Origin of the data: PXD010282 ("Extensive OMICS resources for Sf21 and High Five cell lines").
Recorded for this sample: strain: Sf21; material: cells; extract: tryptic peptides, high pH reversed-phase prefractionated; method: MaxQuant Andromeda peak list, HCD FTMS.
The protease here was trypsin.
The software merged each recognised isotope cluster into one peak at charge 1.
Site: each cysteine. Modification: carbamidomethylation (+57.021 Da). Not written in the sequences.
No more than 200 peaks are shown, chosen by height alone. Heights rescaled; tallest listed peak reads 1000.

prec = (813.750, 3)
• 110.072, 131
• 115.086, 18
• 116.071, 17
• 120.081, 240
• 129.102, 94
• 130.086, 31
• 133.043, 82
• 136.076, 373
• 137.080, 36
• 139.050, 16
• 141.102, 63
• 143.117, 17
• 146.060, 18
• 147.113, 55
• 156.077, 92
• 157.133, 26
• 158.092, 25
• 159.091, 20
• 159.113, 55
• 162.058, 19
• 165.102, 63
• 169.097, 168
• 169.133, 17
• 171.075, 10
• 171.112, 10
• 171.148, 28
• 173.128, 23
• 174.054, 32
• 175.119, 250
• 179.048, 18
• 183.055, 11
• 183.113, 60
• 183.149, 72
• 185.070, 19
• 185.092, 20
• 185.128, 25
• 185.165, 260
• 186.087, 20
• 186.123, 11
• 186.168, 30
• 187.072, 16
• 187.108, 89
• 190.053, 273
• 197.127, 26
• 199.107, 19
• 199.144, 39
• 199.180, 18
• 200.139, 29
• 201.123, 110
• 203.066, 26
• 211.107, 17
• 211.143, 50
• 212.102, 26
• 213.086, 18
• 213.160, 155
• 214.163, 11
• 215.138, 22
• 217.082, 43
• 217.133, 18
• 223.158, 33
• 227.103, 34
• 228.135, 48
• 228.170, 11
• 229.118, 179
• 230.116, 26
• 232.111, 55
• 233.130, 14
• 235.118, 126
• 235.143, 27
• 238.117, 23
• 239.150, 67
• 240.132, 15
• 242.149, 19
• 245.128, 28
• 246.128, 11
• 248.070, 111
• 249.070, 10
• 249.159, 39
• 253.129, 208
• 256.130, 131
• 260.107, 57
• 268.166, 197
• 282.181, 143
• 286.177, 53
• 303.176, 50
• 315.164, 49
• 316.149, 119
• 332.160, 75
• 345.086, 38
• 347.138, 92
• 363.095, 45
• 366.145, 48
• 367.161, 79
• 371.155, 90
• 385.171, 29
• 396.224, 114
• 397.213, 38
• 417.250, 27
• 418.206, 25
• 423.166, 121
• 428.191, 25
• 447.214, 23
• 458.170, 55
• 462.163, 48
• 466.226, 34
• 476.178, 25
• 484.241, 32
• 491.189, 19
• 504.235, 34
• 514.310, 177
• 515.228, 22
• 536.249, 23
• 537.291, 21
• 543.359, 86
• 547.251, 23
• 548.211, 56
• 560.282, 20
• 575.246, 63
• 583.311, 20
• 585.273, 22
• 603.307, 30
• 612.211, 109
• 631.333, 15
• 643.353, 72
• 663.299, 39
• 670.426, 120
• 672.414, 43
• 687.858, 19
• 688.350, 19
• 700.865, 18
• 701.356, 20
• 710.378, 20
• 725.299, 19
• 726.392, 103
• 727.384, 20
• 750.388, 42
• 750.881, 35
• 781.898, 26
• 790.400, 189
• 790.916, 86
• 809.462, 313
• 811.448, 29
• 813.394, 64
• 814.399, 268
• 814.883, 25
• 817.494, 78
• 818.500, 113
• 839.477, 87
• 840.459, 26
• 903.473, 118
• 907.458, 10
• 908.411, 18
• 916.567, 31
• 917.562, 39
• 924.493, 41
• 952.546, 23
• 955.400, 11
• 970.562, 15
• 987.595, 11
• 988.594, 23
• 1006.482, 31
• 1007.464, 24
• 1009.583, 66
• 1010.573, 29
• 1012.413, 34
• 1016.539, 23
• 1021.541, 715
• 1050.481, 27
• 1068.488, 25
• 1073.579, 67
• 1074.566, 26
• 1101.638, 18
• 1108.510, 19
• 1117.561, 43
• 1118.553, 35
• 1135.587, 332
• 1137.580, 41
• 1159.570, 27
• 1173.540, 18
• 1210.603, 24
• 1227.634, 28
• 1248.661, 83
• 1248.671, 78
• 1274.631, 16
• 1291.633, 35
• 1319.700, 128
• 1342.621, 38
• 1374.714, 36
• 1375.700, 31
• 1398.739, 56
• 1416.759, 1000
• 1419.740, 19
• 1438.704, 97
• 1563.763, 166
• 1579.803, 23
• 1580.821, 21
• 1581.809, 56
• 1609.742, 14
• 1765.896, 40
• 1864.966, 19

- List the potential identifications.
  LDSCVVSVYPALNPDHEALALR (99%)

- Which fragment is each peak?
  y1: 175.119
y5: 543.359
y7: 809.462
y8: 924.493
y9: 1021.541
y10: 1135.587
y11: 1248.671
y12: 1319.700
y13: 1416.759
y14: 1579.803
y16: 1765.896
y17: 1864.966
b2: 229.118
b3: 316.149
b4: 476.178
b5: 575.246
y1-NH3: 158.092
y7-H2O^2+: 396.224
y8-NH3: 907.458
y10-H2O: 1117.561
y13-H2O: 1398.739
y14-NH3^2+: 781.898
b2-H2O: 211.107
b4-H2O: 458.170
a2: 201.123
a5: 547.251
int(PA-CO): 141.102
int(AL-CO): 157.133
int(VS-CO): 159.113
int(PA): 169.097
int(VV-CO): 171.148
int(PD-CO): 185.092
int(AL): 185.128
int(VS): 187.108
int(VV): 199.144
int(LN-CO): 200.139
int(DS): 203.066
int(NP): 212.102
int(PD): 213.086
int(LN): 228.135
int(CV-CO): 232.111
int(SC): 248.070
int(CV): 260.107
int(VVS-H2O): 268.166
int(PAL): 282.181
int(VVS): 286.177
int(YPA): 332.160
int(DSC-H2O): 345.086
int(SCV): 347.138
int(DSC): 363.095
int(DSCV): 462.163
immonium H: 110.072
immonium C(cam): 133.043
immonium Y: 136.076
immonium Y M+1: 137.080
int(SC) M+1: 249.070

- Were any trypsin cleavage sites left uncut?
  It has none.